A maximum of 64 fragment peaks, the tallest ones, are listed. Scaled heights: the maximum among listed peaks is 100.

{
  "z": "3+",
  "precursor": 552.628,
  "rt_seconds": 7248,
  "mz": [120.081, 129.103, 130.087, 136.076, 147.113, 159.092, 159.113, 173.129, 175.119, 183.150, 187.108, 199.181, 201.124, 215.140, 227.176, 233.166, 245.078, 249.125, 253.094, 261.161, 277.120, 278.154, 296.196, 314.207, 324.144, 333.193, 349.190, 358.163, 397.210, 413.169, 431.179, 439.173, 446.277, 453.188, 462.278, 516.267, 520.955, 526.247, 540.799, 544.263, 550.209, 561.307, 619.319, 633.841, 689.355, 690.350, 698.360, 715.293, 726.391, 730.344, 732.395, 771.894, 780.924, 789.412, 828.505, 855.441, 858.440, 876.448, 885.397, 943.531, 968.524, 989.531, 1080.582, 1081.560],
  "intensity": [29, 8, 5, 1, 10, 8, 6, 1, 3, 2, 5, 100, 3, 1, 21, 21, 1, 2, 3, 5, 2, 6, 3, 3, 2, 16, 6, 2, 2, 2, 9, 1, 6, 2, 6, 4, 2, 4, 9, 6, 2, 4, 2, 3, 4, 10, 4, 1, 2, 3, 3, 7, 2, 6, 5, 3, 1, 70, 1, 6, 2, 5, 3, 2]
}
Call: LFEWHDGPLVLAMK, 99%
Modifications: none
Molecular formula: C79H118N18O19S
Theoretical neutral mass: 1654.8541 Da
Share of listed intensity explained: 31%
Cleavages seen: 11 of 13
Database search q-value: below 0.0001
Protein match: Midasin (Mdn1, A2ANY6)
Protein positions: 1442-1455
Ions assigned: 120.081: imm. F; 129.103: y1-H2O; 130.087: y1-NH3; 147.113: y1; 159.092: imm. W; 233.166: a2; 261.161: b2; 278.154: y2; 349.190: y3; 439.173: WHD internal; 453.188: EWH internal; 462.278: y4; 540.799: y10++; 633.841: y11++; 689.355: y12-H2O++; 698.360: y12++; 771.894: y13++; 828.505: y8; 885.397: b7; 943.531: y9; 1080.582: y10

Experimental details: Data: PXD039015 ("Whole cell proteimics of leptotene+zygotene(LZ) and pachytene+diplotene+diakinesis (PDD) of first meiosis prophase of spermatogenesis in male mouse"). The sample originates from Mus musculus. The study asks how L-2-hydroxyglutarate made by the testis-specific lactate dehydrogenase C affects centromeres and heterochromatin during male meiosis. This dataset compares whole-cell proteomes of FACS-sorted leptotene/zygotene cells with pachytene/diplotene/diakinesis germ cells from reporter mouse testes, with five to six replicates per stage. The digest was prepared with trypsin. Fragment spectra were generated by HCD and measured on Q Exactive Plus.